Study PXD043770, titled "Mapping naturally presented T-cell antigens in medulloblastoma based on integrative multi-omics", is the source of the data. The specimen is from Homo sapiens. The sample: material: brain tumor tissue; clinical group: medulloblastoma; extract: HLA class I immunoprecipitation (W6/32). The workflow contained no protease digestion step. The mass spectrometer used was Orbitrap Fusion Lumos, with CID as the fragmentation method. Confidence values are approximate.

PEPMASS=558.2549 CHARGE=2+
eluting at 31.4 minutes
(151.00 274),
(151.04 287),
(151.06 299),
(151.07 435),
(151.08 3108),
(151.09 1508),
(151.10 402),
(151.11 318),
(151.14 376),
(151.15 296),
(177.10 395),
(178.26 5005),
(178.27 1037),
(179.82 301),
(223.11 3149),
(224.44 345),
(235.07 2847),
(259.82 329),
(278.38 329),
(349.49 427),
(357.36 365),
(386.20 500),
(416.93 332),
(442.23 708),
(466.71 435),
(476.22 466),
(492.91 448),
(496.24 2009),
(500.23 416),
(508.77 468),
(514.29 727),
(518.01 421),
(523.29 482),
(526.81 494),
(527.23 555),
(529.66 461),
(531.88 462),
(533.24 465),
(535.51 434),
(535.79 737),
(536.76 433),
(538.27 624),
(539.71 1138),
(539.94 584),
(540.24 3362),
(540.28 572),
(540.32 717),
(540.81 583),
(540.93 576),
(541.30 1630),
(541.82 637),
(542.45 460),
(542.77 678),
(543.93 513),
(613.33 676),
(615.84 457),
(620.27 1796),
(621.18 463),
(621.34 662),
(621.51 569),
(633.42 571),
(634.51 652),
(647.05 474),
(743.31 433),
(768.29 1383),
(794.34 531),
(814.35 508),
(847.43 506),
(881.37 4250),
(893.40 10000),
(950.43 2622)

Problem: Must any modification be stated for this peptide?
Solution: Yes, the following: oxidation on M5.

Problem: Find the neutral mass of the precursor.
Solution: With 1.00728 as the proton mass, (m/z − 1.00728) × 2 = 1114.495 Da.

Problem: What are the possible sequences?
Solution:
#1 KEQSM[Oxidation]SSVGF (prob. 0.99)

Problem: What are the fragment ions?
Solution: 223.11 = y2 | 386.20 = b3 | 466.71 = b9-H2O(2+) | 496.24 = y5 | 620.27 = b5 | 794.34 = b7 | 893.40 = b8 | 950.43 = b9